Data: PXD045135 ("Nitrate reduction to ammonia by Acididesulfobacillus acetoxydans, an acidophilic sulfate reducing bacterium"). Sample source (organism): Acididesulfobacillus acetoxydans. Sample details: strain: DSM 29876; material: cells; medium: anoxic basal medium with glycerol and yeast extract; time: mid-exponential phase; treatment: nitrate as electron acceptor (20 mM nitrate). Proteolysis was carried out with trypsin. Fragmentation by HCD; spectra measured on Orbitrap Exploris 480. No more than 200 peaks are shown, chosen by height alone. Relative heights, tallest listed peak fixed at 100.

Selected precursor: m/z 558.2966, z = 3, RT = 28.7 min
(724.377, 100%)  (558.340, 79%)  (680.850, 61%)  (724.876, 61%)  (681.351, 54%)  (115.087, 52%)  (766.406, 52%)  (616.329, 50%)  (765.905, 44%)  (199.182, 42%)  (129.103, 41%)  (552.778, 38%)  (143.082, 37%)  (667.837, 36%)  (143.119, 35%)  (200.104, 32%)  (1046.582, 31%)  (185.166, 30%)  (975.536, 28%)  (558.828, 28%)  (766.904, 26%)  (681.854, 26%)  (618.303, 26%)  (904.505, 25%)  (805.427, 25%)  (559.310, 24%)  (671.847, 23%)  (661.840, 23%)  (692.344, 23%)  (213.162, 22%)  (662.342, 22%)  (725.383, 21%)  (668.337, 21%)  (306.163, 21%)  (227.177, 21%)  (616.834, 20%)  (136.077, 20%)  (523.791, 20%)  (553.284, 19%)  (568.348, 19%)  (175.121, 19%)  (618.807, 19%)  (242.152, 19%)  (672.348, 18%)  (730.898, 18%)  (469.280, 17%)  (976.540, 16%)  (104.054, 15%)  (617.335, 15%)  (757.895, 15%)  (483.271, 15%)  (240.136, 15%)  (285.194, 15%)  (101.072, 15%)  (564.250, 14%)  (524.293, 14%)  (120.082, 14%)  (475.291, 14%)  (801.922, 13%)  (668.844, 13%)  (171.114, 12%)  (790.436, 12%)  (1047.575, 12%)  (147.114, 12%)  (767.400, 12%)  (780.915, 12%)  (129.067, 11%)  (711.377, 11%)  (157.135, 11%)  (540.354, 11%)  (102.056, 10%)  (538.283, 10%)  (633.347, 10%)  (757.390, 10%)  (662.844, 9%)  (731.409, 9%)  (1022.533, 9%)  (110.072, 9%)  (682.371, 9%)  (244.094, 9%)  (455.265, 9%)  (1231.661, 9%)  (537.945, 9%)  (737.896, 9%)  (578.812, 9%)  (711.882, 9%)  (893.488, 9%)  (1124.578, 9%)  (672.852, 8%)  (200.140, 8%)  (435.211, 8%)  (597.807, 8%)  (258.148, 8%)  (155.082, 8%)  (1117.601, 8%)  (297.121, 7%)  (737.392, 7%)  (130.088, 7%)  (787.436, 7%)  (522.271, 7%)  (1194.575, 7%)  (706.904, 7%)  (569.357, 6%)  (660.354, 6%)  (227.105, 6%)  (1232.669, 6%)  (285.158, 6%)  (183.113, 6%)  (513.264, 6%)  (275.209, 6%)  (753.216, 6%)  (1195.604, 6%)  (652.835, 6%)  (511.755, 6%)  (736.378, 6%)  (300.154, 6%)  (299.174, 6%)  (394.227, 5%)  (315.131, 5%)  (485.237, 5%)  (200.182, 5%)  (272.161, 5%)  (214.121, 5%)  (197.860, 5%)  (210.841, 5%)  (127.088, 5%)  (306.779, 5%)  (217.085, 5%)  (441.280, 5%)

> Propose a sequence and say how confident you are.
AAGLENAAGLLKEEMR, near certain

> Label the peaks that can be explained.
102.06 [immonium E], 104.05 [immonium M], 115.09 [a2], 143.08 [b2], 175.12 [y1], 200.10 [b3], 297.12 [internal-ENA-H2O], 306.16 [y2], 315.13 [internal-ENA], 435.21 [y3], 523.79 [y9++], 524.29 [y9++ isotope], 564.25 [y4], 616.33 [y11++], 616.83 [y11++ isotope], 617.34 [y11++ 2nd isotope], 671.85 [y12-H2O++], 672.35 [y12-H2O++ isotope], 672.85 [y12-H2O++ 2nd isotope], 680.85 [y12++], 681.35 [y12++ isotope], 681.85 [y12++ 2nd isotope], 692.34 [y5], 737.39 [y13++], 737.90 [y13++ isotope], 757.39 [y14-NH3++], 757.90 [y14-NH3++ isotope], 765.91 [y14++], 766.41 [y14++ isotope], 766.90 [y14++ 2nd isotope], 767.40 [y14++ 3rd isotope], 805.43 [y6], 975.54 [y8], 976.54 [y8 isotope], 1046.58 [y9], 1117.60 [y10], 1231.66 [y11], 1232.67 [y11 isotope]
Probable second peptide in the scan: LAGGVAVIQVGAATETEMKEKK, charge 4, m/z 558.31; its peaks: 147.11 [y1], 242.15 [b3], 275.21 [y2], 299.17 [b4], 469.28 [b6], 568.35 [b7]